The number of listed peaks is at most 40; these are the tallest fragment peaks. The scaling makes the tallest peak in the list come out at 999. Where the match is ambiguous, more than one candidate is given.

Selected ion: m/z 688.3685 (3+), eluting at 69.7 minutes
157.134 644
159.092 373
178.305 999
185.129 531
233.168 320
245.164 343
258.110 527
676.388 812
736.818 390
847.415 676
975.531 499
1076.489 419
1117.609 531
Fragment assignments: {"y6": 676.388, "y9 +DAI": 975.531, "y11 +AA": 1117.609, "b2 +AL": 185.129, "b7": 847.415, "a2": 157.134, "internal EQ": 258.110}
Best hit: ALEIYEQVAADAIESSLLK - 90%
Modified residues: none; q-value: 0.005; Measured neutral mass: 2062.084 Da; Order not fixed by the main ion series: A1-L2, E3-Q7, D11-I13, E14-K19

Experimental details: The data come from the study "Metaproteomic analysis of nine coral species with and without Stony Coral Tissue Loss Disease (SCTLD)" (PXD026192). Conditions of this sample: organism: Pseudodiploria strigosa; material: coral nubbin (tissue with skeleton). Proteolytic enzyme: trypsin. Instrument of acquisition: Orbitrap Fusion Lumos.